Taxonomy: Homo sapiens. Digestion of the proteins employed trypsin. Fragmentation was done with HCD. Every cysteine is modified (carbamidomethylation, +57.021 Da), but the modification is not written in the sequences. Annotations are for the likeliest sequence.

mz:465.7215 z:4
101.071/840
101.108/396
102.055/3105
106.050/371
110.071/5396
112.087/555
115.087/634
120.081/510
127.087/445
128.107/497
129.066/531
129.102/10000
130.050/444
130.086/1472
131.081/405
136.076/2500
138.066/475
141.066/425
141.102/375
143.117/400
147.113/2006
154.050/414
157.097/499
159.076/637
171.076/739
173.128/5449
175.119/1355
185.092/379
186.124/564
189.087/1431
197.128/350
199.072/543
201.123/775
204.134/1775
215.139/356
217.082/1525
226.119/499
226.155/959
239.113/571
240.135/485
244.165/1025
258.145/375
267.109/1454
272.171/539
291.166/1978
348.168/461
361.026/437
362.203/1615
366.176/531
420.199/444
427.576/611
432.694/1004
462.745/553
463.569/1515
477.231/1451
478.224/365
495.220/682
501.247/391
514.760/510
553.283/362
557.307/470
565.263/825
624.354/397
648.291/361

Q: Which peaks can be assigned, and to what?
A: 147.11 y1, 204.13 y2, 291.17 y3, 362.20 y4, 477.23 y5, 267.11 b2, 366.18 b3, 495.22 b4, 420.20 b7++, 129.10 y1-H2O, 130.09 y1-NH3, 186.12 y2-H2O, 348.17 b3-H2O, 239.11 a2, 101.11 Imm-K, 102.06 Imm-E, 110.07 Imm-H

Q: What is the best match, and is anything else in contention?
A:
#1 HEVEKSEISENTDASGK, probability 99%

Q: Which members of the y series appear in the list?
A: y1, y2, y3, y4 and y5.

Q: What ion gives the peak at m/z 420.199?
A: m/z 420.199: b7++, the first 7 residues (HEVEKSE), charge 2+.

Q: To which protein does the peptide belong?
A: LIM domain and actin-binding protein 1 (LIMA1, Q9UHB6), residues 170 to 186.